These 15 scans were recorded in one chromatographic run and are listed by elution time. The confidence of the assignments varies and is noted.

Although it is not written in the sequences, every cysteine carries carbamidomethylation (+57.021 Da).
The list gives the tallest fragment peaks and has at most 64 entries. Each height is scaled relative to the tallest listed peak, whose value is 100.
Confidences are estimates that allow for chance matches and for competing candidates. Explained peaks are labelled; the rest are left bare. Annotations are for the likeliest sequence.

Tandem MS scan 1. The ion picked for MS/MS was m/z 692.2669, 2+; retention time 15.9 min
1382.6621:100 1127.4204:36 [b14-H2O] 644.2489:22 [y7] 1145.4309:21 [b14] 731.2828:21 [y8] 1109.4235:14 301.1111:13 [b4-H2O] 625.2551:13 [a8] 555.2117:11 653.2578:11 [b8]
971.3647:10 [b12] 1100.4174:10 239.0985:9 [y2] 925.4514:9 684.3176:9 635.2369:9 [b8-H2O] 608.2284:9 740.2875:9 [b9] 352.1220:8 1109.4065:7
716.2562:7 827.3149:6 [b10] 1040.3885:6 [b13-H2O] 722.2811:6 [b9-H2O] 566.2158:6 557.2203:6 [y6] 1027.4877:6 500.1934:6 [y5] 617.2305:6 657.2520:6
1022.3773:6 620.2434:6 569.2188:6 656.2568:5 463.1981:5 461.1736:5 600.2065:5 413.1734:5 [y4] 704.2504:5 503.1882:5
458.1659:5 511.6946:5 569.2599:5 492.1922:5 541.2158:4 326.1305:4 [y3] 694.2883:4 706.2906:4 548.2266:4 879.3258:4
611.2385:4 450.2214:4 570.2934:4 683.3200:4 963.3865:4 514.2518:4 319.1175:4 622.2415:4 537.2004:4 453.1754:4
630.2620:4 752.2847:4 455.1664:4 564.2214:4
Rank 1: GSSSGGGYSSGSSSYG (confidence 0.90)
Molecular formula: C54H78N16O27 | Error: -2.2 ppm | Observed mass: 1382.519 Da

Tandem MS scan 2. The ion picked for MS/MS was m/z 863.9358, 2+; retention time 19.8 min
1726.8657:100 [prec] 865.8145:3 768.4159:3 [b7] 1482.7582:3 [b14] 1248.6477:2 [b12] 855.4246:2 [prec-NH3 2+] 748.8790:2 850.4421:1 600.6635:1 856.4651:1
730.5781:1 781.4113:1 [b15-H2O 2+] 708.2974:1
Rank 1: FQRPAPAPSQPAPHPE (confidence 0.60); else none of these (confidence 0.40)
Observed mass: 1725.857 Da

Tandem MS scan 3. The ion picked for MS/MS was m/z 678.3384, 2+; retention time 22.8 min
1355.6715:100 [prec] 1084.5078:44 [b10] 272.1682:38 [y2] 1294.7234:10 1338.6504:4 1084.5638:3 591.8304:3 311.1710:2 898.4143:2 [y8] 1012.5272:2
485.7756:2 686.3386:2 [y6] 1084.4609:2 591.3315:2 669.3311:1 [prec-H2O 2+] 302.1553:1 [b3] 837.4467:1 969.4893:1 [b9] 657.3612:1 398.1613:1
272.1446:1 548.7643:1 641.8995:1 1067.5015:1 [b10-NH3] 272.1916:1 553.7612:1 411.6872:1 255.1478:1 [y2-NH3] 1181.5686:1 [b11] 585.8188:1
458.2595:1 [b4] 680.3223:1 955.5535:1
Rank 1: LMGRPDLADDPR (confidence 0.99)
Molecular formula: C56H94N18O19S | Error: -3.0 ppm | Observed mass: 1354.662 Da

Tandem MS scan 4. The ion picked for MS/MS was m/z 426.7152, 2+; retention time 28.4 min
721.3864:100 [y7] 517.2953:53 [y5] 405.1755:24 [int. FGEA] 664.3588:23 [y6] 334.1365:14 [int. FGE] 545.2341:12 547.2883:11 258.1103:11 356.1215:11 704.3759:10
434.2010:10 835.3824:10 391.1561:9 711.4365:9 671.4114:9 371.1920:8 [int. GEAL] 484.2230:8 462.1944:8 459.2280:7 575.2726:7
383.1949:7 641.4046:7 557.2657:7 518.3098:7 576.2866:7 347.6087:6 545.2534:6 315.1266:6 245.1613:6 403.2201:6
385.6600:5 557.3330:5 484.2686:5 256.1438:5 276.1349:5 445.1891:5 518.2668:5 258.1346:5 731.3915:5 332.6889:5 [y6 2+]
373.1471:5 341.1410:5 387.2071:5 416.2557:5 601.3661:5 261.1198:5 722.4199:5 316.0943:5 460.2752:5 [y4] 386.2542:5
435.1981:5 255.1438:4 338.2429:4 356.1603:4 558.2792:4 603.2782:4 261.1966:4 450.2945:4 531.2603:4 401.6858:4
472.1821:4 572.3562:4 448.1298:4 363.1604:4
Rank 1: MGFGEALK (confidence 0.95)
Molecular formula: C38H61N9O11S | Error: -6.2 ppm | Observed mass: 851.416 Da

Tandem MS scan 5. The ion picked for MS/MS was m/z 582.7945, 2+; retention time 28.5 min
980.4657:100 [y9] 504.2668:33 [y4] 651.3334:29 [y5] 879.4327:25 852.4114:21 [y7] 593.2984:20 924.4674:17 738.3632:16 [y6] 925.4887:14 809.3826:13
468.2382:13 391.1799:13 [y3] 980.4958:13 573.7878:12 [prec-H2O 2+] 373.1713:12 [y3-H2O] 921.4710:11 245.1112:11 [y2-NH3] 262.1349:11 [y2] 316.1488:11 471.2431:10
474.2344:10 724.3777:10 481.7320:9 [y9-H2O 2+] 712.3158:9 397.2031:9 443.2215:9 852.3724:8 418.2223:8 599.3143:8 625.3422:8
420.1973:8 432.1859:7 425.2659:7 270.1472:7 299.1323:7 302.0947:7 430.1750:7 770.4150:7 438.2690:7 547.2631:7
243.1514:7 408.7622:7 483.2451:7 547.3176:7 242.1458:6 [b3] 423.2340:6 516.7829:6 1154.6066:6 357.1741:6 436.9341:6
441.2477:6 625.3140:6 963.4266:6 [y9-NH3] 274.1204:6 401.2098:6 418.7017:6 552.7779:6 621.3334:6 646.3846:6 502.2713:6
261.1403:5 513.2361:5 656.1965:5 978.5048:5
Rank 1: ALGANSFIEDK (confidence 0.99)
Molecular formula: C51H81N13O18 | Error: -6.7 ppm | Observed mass: 1163.574 Da

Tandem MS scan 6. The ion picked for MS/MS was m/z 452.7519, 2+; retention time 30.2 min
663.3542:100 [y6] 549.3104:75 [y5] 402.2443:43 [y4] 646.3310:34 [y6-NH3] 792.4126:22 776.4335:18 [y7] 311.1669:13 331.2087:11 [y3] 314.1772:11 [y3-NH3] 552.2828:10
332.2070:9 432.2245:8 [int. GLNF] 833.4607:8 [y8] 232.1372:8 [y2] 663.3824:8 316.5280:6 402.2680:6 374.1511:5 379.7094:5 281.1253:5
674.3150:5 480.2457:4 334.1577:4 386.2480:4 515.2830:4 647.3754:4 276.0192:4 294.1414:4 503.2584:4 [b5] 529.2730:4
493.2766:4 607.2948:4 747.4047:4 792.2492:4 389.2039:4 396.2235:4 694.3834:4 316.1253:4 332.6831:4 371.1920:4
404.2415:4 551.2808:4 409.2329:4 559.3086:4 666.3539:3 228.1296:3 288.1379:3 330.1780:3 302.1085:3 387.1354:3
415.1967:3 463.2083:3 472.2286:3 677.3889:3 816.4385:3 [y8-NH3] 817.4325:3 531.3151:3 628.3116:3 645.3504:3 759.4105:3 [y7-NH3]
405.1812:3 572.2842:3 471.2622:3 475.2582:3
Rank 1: AGLNFAVGR (confidence 0.99)
Molecular formula: C40H65N13O11 | Error: -3.8 ppm | Observed mass: 903.489 Da

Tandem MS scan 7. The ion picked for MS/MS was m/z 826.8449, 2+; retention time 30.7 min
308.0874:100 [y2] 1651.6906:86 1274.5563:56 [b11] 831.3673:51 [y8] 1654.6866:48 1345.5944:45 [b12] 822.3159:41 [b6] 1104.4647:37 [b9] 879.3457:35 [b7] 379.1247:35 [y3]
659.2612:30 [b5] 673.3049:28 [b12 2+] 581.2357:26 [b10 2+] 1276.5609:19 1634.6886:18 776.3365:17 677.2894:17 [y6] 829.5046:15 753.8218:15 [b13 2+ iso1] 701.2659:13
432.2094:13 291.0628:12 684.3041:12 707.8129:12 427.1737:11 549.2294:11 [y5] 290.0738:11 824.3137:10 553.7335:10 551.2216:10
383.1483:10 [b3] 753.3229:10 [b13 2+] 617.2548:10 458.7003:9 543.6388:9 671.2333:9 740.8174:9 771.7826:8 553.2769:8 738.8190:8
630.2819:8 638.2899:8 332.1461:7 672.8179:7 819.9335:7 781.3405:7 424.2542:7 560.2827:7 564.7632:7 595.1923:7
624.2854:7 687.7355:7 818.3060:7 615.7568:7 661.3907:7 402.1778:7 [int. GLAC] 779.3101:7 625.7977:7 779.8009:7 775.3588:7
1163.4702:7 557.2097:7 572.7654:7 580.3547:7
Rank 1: MNHFEYGPQGLACE (confidence 0.99)
Molecular formula: C71H101N19O23S2 | Error: -0.4 ppm | Observed mass: 1651.675 Da

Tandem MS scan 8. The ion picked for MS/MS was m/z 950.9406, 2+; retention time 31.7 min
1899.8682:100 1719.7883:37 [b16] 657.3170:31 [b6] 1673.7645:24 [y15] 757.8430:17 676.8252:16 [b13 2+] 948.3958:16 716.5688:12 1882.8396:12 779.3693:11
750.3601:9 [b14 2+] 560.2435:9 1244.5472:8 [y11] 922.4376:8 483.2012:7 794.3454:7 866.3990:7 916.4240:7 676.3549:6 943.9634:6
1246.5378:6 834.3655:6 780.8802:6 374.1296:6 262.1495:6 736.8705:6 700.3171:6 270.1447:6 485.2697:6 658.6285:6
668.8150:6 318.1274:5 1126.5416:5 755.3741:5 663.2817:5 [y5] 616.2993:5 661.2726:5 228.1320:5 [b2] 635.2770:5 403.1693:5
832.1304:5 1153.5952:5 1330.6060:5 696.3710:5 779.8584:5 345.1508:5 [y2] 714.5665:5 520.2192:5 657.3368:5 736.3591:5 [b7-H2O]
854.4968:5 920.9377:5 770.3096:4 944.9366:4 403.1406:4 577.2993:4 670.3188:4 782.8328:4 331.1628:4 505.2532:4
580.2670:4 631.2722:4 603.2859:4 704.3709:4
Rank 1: NIADKDPPVSSNNFGYY (confidence 0.60); else none of these (confidence 0.40)
Observed mass: 1899.867 Da

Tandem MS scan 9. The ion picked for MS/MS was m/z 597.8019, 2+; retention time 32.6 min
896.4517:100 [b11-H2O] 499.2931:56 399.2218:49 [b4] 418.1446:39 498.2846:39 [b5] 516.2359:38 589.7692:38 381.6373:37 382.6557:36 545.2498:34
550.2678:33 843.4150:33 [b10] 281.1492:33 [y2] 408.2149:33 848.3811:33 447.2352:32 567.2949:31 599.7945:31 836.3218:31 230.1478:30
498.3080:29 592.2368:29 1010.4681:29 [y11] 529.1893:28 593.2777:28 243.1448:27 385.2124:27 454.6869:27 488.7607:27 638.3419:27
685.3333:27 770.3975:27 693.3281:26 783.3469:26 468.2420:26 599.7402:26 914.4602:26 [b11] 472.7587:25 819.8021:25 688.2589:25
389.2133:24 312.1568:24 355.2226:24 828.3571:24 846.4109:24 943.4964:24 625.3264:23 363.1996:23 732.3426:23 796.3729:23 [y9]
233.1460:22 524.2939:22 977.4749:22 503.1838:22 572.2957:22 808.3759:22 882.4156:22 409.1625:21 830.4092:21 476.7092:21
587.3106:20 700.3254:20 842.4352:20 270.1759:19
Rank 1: AIDVVSGGGSAVY (confidence 0.60); else none of these (confidence 0.40)
Observed mass: 1193.589 Da

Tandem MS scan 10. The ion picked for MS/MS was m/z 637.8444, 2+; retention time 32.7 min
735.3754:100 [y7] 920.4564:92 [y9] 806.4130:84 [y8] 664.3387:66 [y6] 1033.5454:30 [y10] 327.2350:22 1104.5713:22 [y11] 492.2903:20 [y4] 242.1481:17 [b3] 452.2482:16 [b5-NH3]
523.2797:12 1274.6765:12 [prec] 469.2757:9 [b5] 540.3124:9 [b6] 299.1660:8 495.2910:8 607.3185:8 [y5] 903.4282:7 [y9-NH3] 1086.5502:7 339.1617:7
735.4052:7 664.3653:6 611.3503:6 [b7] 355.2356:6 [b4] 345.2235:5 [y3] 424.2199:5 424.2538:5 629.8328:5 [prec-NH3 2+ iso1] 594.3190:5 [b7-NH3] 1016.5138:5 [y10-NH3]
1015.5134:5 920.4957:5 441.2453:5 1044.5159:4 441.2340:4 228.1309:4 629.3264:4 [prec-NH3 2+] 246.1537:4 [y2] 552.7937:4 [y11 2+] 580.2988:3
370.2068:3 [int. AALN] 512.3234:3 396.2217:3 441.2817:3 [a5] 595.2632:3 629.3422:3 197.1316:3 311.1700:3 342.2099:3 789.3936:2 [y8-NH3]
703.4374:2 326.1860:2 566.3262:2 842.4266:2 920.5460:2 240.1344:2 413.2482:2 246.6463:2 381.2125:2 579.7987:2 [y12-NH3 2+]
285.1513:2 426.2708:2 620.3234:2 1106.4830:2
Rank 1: VAALNAAGDFVAR (confidence 0.99)
Molecular formula: C56H91N17O17 | Error: -2.9 ppm | Observed mass: 1273.674 Da

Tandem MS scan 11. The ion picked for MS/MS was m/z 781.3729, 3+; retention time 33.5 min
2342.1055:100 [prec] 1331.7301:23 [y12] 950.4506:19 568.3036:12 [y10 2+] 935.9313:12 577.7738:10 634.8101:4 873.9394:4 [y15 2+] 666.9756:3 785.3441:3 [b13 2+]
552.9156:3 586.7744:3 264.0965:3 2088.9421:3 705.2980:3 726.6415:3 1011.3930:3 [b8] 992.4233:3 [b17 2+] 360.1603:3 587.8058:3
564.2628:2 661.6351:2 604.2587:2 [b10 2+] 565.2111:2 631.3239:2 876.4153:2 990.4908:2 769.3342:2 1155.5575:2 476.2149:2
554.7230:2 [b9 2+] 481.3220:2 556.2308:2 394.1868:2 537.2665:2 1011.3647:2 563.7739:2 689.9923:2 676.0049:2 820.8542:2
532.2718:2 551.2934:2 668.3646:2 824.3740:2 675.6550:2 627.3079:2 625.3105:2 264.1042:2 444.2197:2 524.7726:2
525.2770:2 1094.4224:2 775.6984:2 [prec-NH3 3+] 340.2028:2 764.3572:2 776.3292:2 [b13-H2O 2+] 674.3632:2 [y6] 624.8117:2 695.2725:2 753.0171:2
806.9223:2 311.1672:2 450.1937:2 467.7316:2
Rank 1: SMVYDHYDPVPQHVADEVIK (confidence 0.80); else none of these (confidence 0.20)
Observed mass: 2341.097 Da

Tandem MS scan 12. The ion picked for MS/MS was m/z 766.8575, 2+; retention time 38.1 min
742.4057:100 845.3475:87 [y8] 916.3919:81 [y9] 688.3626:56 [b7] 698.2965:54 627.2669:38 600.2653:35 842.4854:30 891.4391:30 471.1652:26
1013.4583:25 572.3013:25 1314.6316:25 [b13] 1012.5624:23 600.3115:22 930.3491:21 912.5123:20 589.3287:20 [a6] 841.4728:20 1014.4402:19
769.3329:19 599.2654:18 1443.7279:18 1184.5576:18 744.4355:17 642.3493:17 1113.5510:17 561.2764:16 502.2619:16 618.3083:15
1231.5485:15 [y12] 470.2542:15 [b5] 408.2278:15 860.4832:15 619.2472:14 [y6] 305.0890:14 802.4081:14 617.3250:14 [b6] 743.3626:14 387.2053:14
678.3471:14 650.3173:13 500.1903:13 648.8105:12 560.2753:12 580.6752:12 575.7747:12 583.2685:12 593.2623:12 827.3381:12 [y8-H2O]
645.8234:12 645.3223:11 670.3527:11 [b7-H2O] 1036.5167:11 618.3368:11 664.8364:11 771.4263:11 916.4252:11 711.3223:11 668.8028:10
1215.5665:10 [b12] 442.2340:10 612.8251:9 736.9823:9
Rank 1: SLTPAFAPEEDGVAE (confidence 0.99)
Molecular formula: C67H101N15O26 | Error: -2.5 ppm | Observed mass: 1531.700 Da

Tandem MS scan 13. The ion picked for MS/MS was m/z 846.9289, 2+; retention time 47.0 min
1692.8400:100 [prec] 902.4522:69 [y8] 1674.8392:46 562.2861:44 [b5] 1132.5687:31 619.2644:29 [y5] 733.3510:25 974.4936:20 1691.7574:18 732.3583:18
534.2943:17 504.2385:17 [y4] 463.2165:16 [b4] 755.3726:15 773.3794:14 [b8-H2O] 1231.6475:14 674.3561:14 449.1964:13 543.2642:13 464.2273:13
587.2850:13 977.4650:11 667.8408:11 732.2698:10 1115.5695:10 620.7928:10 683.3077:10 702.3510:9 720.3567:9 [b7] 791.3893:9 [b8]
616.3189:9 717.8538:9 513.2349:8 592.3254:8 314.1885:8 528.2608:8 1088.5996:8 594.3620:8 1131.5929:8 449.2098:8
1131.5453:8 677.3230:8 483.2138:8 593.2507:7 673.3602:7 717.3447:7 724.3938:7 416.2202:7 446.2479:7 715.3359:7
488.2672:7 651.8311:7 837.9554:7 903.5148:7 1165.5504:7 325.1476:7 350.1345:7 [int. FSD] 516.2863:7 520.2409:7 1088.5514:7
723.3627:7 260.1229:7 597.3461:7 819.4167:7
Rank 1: LFSDVGTAGLLDDVDR (confidence 0.90)
Molecular formula: C73H117N19O27 | Error: +3.9 ppm | Observed mass: 1691.843 Da

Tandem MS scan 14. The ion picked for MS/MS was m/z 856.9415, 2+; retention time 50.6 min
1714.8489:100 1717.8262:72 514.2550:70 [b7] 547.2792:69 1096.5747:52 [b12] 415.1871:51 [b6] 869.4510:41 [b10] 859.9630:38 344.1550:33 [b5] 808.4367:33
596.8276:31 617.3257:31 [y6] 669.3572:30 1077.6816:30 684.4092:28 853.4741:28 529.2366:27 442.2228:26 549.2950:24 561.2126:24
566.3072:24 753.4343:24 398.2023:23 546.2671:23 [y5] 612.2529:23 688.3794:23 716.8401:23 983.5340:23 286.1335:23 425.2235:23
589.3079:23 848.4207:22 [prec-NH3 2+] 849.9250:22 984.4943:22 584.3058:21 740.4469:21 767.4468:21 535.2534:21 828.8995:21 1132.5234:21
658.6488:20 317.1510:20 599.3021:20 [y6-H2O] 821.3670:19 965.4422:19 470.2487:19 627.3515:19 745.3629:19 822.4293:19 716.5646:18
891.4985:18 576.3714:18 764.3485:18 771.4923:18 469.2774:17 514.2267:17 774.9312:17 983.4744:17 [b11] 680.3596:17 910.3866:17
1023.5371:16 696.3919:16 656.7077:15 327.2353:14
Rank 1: GASGAAVQNLNIALGLDE (confidence 0.85); else none of these (confidence 0.15)
Molecular formula: C72H121N21O27 | Error: -3.3 ppm | Observed mass: 1711.868 Da

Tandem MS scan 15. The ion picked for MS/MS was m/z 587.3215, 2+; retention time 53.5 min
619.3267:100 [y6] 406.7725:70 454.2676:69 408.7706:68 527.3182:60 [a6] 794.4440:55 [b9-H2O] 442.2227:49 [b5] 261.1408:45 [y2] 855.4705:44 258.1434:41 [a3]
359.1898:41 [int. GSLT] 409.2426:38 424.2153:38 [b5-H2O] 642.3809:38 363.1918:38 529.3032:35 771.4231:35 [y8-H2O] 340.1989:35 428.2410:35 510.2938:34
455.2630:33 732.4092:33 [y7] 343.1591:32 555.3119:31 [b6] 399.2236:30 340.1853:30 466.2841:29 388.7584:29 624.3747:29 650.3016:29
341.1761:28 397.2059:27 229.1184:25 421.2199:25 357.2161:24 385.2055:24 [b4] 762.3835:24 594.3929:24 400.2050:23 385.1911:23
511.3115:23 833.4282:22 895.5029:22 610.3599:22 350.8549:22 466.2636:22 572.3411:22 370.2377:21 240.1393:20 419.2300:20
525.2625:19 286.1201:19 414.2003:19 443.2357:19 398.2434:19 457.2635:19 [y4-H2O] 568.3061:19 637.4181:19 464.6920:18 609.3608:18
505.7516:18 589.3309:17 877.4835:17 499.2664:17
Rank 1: GDLVGLGSLTLE (confidence 0.60); else none of these (confidence 0.40)
Observed mass: 1172.628 Da

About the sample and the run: Biological source: Caulobacter vibrioides NA1000. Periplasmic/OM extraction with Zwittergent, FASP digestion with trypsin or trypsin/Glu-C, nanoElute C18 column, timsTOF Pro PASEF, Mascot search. The sample: strain: NA1000; medium: PYE. Proteins were subjected to digestion with trypsin. Run on timsTOF Pro.